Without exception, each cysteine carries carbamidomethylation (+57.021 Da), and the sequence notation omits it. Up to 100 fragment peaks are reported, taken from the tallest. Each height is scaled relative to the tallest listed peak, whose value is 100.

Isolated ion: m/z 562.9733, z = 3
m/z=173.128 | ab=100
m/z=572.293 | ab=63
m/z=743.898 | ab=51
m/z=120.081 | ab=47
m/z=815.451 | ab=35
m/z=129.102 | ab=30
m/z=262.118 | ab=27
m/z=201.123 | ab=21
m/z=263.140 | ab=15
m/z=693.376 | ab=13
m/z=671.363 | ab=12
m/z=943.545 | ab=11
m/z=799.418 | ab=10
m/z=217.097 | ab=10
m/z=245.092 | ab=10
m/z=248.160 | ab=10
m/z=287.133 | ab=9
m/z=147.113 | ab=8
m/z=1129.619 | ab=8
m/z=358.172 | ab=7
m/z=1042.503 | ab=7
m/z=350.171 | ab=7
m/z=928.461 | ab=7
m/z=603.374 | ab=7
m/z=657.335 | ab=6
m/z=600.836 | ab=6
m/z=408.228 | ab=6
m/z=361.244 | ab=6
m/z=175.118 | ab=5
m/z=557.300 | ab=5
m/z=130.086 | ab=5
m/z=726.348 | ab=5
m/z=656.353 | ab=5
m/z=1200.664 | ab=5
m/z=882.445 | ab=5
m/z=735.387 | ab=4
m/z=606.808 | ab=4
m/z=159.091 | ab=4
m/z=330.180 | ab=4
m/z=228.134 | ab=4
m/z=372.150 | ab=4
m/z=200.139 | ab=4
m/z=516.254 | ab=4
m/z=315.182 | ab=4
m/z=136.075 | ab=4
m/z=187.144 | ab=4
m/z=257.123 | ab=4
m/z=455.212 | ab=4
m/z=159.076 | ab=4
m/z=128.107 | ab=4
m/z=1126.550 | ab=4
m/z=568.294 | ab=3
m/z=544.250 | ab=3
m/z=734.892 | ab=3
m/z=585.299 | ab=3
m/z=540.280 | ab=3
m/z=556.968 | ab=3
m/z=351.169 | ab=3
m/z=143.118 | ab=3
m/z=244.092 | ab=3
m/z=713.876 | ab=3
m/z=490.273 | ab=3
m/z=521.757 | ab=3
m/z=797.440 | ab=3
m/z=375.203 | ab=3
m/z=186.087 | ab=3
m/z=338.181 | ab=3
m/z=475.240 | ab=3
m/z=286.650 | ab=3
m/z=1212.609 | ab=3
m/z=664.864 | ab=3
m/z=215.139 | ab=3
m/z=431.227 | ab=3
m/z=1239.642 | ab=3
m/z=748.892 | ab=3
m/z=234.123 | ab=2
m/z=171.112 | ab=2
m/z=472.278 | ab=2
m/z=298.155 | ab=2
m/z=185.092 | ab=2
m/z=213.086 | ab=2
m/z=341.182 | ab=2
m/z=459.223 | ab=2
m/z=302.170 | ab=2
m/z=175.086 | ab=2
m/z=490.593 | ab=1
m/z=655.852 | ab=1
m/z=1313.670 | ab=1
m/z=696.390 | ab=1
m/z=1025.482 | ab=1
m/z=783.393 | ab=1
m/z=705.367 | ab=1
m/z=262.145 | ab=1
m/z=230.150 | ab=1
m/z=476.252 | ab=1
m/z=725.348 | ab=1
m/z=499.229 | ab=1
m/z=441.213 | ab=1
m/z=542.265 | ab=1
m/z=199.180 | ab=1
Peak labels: y1 147.11 | y2 248.16 | y3 361.24 | y5 603.37 | y7 815.45 | y7++ 408.23 | y8 943.55 | y8++ 472.28 | y9 1129.62 | y10 1200.66 | y10++ 600.84 | y11++ 664.86 | y12++ 693.38 | y13++ 743.90 | b2 201.12 | b3 302.17 | y1-H2O 129.10 | y1-NH3 130.09 | y2-H2O 230.15 | y7-H2O 797.44 | y11-H2O++ 655.85 | y11-NH3++ 656.35 | y13-H2O++ 734.89 | y13-NH3++ 735.39 | b4-H2O 341.18 | b6-H2O 540.28 | b9-H2O++ 476.25 | a2 173.13 | precursor-H2O+++ 556.97 | precursor-NH3+++ 557.30 | internal TG 159.08 | internal PD-CO 185.09 | internal GQ 186.09 | internal LT-CO 187.14 | internal PD 213.09 | internal LT 215.14 | internal GQA 257.12 | internal TGQ 287.13 | internal WK 315.18 | internal TGQA 358.17 | internal PDLE 455.21 | internal PDLEL 568.29 | imm(W) 159.09
Proposed peptide: SLTGQAWKPDLELTK - 0.99
Elemental formula: C76H123N19O24
Calculated monoisotopic mass: 1685.8988 Da
Mass error: -0.5 ppm
Explained intensity: 54%
Residues whose order the peaks leave open: S1-L2, P9-D10, L11-E12
Probably co-isolated: FNLTGLNEQVPHYR [z=3] - y1 175.12 | b2 262.12 | y2 338.18 | b3 375.20 | y3 475.24 | y4 572.29 | y5 671.36 | y6 799.42 | y7 928.46 | y8 1042.50 | y10 1212.61

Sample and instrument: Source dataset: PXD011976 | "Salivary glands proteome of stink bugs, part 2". The sample was obtained from Nezara viridula. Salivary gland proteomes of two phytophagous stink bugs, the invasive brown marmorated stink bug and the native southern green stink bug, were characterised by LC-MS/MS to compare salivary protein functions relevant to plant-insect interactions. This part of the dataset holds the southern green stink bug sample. Sample details: material: salivary glands; sex and stage: mature female; extract: soluble protein extract, trypsin digest. The sample was digested using trypsin. The instrument in this experiment was Q Exactive Plus.